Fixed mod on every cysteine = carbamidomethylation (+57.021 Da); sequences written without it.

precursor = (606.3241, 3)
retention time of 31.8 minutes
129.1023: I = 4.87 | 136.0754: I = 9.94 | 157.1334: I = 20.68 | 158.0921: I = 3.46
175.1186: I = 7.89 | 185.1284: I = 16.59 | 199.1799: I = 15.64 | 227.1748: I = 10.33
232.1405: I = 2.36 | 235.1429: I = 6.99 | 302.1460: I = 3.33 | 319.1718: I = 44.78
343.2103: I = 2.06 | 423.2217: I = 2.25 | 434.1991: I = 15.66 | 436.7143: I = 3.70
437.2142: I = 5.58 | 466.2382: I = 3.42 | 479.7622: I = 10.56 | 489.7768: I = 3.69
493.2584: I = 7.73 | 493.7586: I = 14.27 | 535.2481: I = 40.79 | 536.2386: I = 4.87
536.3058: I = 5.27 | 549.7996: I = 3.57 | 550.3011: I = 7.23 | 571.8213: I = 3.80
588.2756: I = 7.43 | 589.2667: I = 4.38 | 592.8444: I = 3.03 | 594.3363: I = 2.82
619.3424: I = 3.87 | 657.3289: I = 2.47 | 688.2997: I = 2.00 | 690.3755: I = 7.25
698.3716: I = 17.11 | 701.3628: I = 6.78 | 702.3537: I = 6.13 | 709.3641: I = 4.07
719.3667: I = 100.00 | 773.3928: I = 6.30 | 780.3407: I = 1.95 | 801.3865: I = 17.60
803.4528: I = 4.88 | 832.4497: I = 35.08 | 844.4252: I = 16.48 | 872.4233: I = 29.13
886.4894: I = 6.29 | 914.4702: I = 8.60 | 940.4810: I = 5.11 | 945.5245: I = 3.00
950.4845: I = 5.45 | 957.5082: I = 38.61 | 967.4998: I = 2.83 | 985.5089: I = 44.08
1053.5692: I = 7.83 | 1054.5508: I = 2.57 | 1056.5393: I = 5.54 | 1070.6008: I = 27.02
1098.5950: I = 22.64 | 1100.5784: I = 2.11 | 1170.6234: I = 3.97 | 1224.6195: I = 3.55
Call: LAGSHKDYIILATDSGR, 99%
Calculated mass: 1815.9479 Da
Precursor mass error: +1.4 ppm
Residues the ladder does not order: L1-A2, G3-H5, L11-A12
Marked peaks: 175.12 y1, 232.14 y2, 319.17 y3, 434.20 y4, 535.25 y5, 719.37 y7, 832.45 y8, 185.13 b2, 466.24 b5, 594.34 b6, 709.36 b7, 872.42 b8, 436.71 b8²⁺, 985.51 b9, 493.26 b9²⁺, 1098.60 b10, 549.80 b10²⁺, 158.09 y1-NH3, 302.15 y3-NH3, 588.28 y6-H2O, 701.36 y7-H2O, 967.50 b9-H2O, 157.13 a2, 844.43 a8, 957.51 a9, 1070.60 a10, 199.18 internal II-CO, 227.17 internal II, 136.08 imm(Y)

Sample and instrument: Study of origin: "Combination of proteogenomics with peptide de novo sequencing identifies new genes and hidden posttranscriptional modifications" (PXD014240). Sample: Sordaria macrospora. The sample: strain: R19027 (wild type); genotype: wild type; genome: PRJNA391581; material: mycelium; time: 7 days; medium: BMM liquid medium; method: trypsin digestion, pH 8. Protein cleavage by trypsin.